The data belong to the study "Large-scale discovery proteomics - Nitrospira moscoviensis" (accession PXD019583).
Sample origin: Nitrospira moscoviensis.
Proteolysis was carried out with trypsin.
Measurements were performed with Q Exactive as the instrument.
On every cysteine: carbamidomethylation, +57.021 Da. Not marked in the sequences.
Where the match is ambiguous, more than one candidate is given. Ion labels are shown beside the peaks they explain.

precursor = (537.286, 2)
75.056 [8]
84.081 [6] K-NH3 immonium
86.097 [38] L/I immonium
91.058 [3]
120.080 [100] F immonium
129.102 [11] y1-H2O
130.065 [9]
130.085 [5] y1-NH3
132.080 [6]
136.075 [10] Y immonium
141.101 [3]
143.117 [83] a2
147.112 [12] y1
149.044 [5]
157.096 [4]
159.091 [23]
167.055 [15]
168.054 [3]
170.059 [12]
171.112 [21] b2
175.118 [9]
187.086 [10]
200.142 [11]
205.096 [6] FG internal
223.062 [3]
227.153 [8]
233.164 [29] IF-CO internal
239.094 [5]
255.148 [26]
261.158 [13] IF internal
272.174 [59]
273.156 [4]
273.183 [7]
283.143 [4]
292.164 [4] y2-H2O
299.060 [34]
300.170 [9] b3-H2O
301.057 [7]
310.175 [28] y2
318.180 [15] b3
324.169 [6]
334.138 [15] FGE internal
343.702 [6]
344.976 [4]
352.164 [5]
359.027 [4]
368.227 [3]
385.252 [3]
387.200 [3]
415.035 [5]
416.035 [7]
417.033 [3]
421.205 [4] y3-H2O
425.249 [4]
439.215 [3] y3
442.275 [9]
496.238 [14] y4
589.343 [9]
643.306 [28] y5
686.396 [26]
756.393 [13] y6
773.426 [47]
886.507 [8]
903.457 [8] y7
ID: GIFLFGEYK - 0.99
Formula: C54H76N10O13; Explained intensity: 53%; Backbone bonds with an ion: 7 of 8; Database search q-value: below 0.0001; Source protein: Outer membrane protein beta-barrel domain-containing protein (NITMOv2_4554, A0A0K2GJ06); Precursor neutral mass: 1072.557 Da
Probable second peptide in the scan: WISPFGPLR [z=2] - 175.12 (y1); 385.25 (y3); 387.20 (b3); 442.28 (y4); 589.34 (y5); 686.40 (y6); 773.43 (y7); 886.51 (y8)